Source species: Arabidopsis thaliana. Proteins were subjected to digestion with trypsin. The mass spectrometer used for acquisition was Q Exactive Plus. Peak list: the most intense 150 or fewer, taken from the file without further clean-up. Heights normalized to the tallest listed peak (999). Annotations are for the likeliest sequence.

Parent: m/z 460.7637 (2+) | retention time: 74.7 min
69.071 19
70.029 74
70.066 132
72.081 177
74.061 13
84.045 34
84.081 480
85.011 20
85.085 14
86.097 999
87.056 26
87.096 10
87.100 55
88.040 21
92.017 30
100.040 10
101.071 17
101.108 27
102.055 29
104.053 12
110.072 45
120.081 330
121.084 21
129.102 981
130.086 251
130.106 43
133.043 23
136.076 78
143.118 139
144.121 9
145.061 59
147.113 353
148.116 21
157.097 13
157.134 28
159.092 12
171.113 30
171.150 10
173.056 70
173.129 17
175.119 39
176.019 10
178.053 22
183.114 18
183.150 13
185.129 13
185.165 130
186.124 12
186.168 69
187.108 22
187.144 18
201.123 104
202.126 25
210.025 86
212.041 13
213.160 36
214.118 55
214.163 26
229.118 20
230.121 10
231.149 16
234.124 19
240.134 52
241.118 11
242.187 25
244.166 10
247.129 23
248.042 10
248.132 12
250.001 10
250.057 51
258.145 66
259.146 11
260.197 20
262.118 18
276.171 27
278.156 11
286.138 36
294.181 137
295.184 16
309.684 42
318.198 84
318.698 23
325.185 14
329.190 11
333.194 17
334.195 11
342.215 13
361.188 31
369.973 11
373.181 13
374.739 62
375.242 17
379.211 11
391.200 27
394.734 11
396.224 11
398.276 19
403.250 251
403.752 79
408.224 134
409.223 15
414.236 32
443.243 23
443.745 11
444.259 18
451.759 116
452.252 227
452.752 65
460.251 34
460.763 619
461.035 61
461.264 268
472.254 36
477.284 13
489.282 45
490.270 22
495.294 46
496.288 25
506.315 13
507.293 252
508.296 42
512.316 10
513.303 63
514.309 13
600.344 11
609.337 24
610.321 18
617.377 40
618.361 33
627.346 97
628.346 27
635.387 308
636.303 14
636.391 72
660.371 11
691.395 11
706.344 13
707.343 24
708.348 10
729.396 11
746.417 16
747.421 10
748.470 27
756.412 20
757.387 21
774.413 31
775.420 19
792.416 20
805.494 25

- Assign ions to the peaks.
  y1 147.113 | y2 294.181 | y4 408.224 | b2 186.124 | b4 398.276 | b5 513.303 | b7 627.346 | b8 774.413 | y1-H2O 129.102 | y1-NH3 130.086 | y2-H2O 276.171 | y3-H2O 333.194 | y4-NH3 391.200 | b5-H2O 495.294 | b7-H2O 609.337 | b7-NH3 610.321 | b8-NH3 757.387 | a1 101.108 | a8 746.417 | precursor-H2O++ 451.759 | precursor-NH3++ 452.252 | precursor++ 460.763 | internal-GGF 262.118 | imm V 72.081 | imm K-NH3 84.081 | imm L/I 86.097 | imm D 88.040 | imm F 120.081 | imm K-NH3 isotope 85.085 | imm L/I isotope 87.100 | imm F isotope 121.084 | y1-H2O isotope 130.106 | y1 isotope 148.116 | y2 isotope 295.184 | y4 isotope 409.223 | precursor-NH3++ isotope 452.752 | precursor++ isotope 461.264 | b5 isotope 514.309 | b7 isotope 628.346 | a8 isotope 747.421 | b8 isotope 775.420

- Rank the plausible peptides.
  1. KGLVDGGFK 0.99

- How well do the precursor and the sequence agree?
  From the calculated m/z, 460.7636, an error of +0.1 ppm follows.

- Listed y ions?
  y1, y2 and y4.

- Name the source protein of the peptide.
  Radical SAM superfamily protein (At2g39670, F4IVY6), residues 116 to 124.

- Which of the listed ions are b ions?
  b2, b4, b5, b7 and b8.